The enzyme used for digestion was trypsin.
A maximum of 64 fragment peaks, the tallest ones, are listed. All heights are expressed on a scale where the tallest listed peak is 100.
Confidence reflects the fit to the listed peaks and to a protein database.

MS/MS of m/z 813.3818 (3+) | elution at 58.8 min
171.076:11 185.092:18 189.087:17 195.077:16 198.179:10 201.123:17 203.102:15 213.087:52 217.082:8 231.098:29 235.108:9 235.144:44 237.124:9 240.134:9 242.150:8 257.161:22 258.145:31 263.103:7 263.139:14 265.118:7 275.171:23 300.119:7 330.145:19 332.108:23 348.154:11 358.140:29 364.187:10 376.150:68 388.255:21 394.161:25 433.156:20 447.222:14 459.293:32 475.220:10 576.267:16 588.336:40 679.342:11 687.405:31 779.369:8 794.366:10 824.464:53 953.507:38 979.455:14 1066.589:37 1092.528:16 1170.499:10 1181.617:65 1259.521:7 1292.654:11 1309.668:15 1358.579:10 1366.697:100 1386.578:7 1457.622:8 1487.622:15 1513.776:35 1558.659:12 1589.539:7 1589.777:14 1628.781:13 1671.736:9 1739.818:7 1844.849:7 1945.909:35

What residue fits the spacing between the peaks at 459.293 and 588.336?
The gap is 129.043, which matches glutamate (E), residue mass 129.043.

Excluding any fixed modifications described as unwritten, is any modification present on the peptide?
No, there is none to report.

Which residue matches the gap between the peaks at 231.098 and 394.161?
Gap: 163.063 | Match: tyrosine (Y) | Residue mass: 163.063

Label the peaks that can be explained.
y12 = 1366.70, b3-H2O = 376.15, y10 = 1181.62, y7 = 824.46, b2-H2O = 213.09, int(YV-CO) = 235.14, y5 = 588.34, y8 = 953.51, y9 = 1066.59, y17 = 1945.91, y13 = 1513.78, y4 = 459.29, y6 = 687.41, y2-NH3 = 258.15, b2 = 231.10, b3 = 394.16, int(SED) = 332.11, y2 = 275.17, y2-H2O = 257.16, y3 = 388.26, int(TSED) = 433.16, int(VT) = 201.12, int(TS) = 189.09, b5-H2O = 576.27, a2 = 203.10, y11 = 1309.67, int(YV) = 263.14, y14 = 1628.78, y11-NH3 = 1292.65, int(TS-H2O) = 171.08, int(TYV) = 364.19, b4-H2O = 475.22, int(DF-CO) = 235.11, int(TY-CO) = 237.12, int(SE) = 217.08, int(LQ) = 242.15, int(DF) = 263.10, y15-H2O = 1739.82, int(TY) = 265.12

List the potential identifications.
1. ETYVTSEDFGQDLEHVEALQK, high